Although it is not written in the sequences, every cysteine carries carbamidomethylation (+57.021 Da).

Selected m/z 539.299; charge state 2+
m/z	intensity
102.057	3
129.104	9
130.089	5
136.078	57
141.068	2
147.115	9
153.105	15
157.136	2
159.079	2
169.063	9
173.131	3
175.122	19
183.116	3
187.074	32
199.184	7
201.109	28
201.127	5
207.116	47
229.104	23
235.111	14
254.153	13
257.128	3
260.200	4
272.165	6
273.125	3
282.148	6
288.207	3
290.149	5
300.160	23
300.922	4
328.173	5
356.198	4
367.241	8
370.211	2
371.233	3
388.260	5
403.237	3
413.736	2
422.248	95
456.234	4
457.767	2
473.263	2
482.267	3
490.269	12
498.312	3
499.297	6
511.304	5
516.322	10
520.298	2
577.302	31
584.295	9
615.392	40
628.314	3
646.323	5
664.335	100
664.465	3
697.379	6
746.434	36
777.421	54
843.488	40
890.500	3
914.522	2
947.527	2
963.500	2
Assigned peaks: 147.12 [y1]; 260.20 [y2]; 388.26 [y3]; 516.32 [y4]; 615.39 [y5]; 746.43 [y6]; 843.49 [y7]; 422.25 [y7²⁺]; 914.52 [y8]; 457.77 [y8²⁺]; 235.11 [b2]; 129.10 [y1-H2O]; 130.09 [y1-NH3]; 371.23 [y3-NH3]; 498.31 [y4-H2O]; 499.30 [y4-NH3]; 413.74 [y7-NH3²⁺]; 207.12 [a2]; 201.11 [internal-PM-CO]; 229.10 [internal-PM]; 257.13 [internal-QQ]; 328.17 [internal-PMV]; 356.20 [internal-VQQ]; 370.21 [internal-QQL]; 456.23 [internal-PMVQ]; 584.30 [internal-PMVQQ]; 697.38 [internal-PMVQQL]; 136.08 [immonium Y]
Putative IDs:
  YAPMVQQLK, very high, 99%
Modified residues: none; Matched intensity: 54%; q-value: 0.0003; Order not shown by the fragments: none
Likely also present: EGIISSSIDR [z=2] - 175.12 [y1]; 187.07 [b2]; 290.15 [y2]; 300.16 [b3]; 403.24 [y3]; 490.27 [y4]; 577.30 [y5]; 664.34 [y6]; 777.42 [y7]; 947.53 [y9]

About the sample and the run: Conditions of this sample: material: bacterial cells; medium: meat simulation medium; time: exponential growth phase. Digested with trypsin. Fragmentation was carried out by HCD, with Q Exactive HF-X as the instrument.